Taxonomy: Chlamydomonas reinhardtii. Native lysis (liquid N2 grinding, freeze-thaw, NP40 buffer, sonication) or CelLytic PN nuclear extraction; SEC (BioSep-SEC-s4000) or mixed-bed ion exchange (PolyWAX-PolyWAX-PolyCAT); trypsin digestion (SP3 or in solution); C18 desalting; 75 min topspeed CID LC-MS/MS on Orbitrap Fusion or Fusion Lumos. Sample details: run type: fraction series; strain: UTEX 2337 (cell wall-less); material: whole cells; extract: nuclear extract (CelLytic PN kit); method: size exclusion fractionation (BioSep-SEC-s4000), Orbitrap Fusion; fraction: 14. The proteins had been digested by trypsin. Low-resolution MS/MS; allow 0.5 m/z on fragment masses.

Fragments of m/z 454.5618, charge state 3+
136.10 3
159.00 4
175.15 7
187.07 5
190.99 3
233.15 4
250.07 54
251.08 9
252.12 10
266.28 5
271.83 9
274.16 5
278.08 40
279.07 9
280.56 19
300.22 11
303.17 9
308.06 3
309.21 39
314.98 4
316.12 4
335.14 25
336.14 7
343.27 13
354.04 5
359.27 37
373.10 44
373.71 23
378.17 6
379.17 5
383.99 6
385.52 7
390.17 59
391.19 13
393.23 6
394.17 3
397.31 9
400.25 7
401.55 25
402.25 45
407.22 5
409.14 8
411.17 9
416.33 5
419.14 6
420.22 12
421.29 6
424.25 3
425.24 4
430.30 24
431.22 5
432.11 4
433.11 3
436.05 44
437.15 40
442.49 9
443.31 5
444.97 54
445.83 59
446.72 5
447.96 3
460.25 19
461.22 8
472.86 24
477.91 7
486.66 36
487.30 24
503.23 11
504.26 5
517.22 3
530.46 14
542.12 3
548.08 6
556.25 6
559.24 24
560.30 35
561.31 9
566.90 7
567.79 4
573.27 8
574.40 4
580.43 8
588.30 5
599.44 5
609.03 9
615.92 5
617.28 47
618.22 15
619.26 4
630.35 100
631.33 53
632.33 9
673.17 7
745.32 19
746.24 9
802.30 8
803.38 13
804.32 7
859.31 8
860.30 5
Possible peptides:
1. RDTWWGGLSQR (99%)
Mods: none
Molecular formula: C60H88N20O17
Calculated mass: 1360.6636 Da
Backbone bonds with an ion: 7 of 10
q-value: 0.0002
Taxon: Chlamydomonas reinhardtii
Neutral mass: 1360.664 Da
Stretches of unproven order: R1-W4
Interpreted peaks: 175.15 y1, 303.17 y2, 390.17 y3, 503.23 y4, 252.12 y4++, 560.30 y5, 617.28 y6, 309.21 y6++, 803.38 y7, 559.24 b4, 745.32 b5, 802.30 b6, 859.31 b7, 430.30 b7++, 486.66 b8++, 530.46 b9++, 300.22 y6-H2O++, 280.56 y5++ or b4++, 373.10 b5++ or b3, 159.00 imm W, 391.19 y3 iso1, 504.26 y4 iso1, 561.31 y5 iso1, 618.22 y6 iso1, 746.24 b5 iso1, 804.32 y7 iso1, 860.30 b7 iso1